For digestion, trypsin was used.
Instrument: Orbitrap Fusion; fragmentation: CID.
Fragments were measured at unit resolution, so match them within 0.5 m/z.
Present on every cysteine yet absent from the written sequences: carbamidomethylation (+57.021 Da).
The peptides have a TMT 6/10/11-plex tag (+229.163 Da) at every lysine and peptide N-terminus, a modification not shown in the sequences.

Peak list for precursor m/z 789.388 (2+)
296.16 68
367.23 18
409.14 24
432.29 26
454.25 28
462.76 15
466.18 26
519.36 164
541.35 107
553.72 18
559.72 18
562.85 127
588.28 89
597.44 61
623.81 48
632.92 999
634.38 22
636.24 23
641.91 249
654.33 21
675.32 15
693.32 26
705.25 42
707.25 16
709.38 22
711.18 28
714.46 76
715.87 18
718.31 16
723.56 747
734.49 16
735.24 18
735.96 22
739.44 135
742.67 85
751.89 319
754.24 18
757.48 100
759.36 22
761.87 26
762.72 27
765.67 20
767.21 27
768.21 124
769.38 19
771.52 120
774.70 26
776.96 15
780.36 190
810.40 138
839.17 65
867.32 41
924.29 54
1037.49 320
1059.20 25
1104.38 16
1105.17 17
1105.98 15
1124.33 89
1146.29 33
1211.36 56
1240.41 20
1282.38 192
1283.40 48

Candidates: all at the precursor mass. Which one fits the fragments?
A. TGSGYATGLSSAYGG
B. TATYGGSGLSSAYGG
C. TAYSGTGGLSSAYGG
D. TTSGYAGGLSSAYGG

D, peptide TTSGYAGGLSSAYGG.

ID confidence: secure, 99%
Fragment matches:
| m/z | ion |
|---|---|
| 296.16 | y3 |
| 432.29 | b2 |
| 454.25 | y5 |
| 519.36 | b3 |
| 541.35 | y6 |
| 636.24 | y7-H2O |
| 654.33 | y7 |
| 693.32 | y8-H2O |
| 739.44 | b5 |
| 768.21 | y9 |
| 769.38 | y9 isotope |
| 780.36 | precursor-H2O^2 |
| 810.40 | b6 |
| 867.32 | b7 |
| 924.29 | b8 |
| 1037.49 | b9 |
| 1059.20 | y12 |
| 1124.33 | b10 |
| 1146.29 | y13 |
| 1211.36 | b11 |
| 1282.38 | b12 |
| 1283.40 | b12 isotope |